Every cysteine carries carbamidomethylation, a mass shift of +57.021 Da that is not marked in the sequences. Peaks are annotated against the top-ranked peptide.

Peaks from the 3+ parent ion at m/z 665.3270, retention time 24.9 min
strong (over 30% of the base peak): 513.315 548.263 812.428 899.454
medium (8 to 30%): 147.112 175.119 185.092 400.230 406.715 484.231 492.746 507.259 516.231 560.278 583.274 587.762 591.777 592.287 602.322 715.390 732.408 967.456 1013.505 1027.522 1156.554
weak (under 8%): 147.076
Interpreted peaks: 175.119 y1 +R, 400.230 y3 +PQ, 513.315 y4 +L, 812.428 y7 +PSD, 406.715 y7 2+, 899.454 y8 +S, 1027.522 y9 +Q, 1156.554 y10 +E, 967.456 b8, 484.231 b8 2+, 548.263 b9 2+ +Q, 591.777 b10 2+ +S, 583.274 b10-NH3 2+, 185.092 internal SP
ID: HLRDQSTEQSPSDLPQR
Confidence: 0.90
Modified residues: none | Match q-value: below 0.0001 | Taxon: Homo sapiens

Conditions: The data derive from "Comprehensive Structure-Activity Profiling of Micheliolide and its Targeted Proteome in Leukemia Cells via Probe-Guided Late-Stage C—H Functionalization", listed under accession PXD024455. The sample was sourced from Homo sapiens. The sample: strain: M9-ENL1; material: cell lysate; extract: neutravidin pull-down with biotinylated micheliolide probe. Protein digestion was performed with trypsin. Acquired on Q Exactive Plus with HCD.